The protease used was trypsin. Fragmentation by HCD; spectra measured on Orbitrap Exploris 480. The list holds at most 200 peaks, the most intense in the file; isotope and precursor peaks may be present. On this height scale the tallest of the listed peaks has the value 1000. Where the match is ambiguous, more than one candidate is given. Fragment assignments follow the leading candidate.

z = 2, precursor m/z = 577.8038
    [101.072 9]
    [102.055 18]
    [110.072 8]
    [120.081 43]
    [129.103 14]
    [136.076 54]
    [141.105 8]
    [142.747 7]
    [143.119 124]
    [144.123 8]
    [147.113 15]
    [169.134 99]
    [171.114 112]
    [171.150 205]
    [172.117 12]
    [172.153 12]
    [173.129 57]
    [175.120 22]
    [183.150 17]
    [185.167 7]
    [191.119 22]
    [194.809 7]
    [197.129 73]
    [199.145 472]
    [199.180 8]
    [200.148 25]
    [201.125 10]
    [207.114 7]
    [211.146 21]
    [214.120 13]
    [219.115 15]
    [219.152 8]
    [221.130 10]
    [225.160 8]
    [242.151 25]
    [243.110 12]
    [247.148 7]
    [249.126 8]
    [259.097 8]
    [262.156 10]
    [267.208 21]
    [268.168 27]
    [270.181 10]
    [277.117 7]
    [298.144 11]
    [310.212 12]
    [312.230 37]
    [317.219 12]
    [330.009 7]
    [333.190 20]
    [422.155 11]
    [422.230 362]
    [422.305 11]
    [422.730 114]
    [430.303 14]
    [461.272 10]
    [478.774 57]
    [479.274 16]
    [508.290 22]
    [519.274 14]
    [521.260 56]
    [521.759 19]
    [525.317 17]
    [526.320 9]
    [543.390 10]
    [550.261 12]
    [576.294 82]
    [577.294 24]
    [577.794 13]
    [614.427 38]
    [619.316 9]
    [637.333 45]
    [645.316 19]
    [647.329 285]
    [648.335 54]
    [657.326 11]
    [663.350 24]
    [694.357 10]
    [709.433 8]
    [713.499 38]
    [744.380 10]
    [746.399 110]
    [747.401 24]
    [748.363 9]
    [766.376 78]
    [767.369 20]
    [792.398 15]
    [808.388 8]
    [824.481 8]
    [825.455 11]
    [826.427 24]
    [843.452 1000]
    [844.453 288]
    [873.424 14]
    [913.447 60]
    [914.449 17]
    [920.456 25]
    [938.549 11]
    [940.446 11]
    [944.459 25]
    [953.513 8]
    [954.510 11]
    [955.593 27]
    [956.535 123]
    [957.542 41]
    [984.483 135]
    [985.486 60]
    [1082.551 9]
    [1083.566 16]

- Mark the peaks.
  102.055 imm. E | 120.081 imm. F | 143.119 a2 | 144.123 a2 M+1 | 171.114 b2 | 172.117 b2 M+1 | 175.120 y1 | 242.151 b3 | 508.290 y4 | 637.333 y5 | 748.363 y6-H2O | 766.376 y6 | 913.447 y7 | 914.449 y7 M+1 | 984.483 y8 | 985.486 y8 M+1

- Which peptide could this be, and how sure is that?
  {"AVAFEEFVSR": "strong"}
Likely interfering peptide: VVIPVAGWGTR/2 at m/z 577.84, with 199.145 b2 | 312.230 b3 | 333.190 y3 | 576.294 y5 | 647.329 y6 | 746.399 y7 | 843.452 y8 | 956.535 y9